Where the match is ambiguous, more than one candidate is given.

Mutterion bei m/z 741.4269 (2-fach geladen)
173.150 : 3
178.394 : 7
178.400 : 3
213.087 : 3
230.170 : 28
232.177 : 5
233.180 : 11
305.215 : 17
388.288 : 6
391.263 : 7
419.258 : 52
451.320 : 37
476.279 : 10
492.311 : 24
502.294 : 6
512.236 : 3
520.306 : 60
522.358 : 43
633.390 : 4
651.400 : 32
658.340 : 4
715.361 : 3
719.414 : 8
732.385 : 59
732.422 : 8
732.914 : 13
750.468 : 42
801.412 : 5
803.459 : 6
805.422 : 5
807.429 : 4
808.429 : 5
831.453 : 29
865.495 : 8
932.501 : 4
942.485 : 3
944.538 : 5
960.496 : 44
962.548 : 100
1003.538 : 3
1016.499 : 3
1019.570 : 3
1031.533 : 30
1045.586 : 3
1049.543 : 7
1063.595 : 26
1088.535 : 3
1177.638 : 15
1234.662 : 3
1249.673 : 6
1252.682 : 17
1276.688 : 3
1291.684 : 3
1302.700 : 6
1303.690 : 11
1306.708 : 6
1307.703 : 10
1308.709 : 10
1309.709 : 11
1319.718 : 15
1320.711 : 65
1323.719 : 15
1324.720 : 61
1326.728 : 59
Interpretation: [TMTpro]-NTPDVEAK[TMTpro]
Estimated confidence: 99%
PTMs: a TMTpro tag on the N-terminus and a TMTpro tag on K8; Calculated monoisotopic mass: 1480.8383 Da; Precursor mass error: +0.7 ppm; Taxon: Saccharomyces cerevisiae; Neutral mass: 1480.839 Da
Assignments: y6 at 962.548 | b2 at 520.306 | b4 at 732.385 | b1 at 419.258 | b6 at 960.496 | y2 at 522.358 | y4 at 750.468 | y1 at 451.320 | y3 at 651.400 | b7 at 1031.533 | b5 at 831.453 | y7 at 1063.595 | a2 at 492.311 | cleaved tag at 305.215 | parent-NH3^2 at 732.914 | y5 at 865.495 | parent-H2O^2 at 732.422 | a1 at 391.263 | b2-H2O at 502.294 | a5 at 803.459 | y6-H2O at 944.538 | a6 at 932.501 | y3-H2O at 633.390 | y7-H2O at 1045.586 | b4-NH3 at 715.361 | internal PDVEA at 512.236 | b6-H2O at 942.485 | internal PD at 213.087 | a7 at 1003.538

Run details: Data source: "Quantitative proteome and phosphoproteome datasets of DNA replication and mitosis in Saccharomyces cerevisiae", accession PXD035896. The sample was sourced from Saccharomyces cerevisiae. Sample details: strain: W303; material: cells; genotype: wild type; medium: YEPD (yeast extract, peptone, glucose); method: TMT isobaric labelling. Enzymatic digestion was performed using trypsin. The technique used to fragment the peptides was HCD.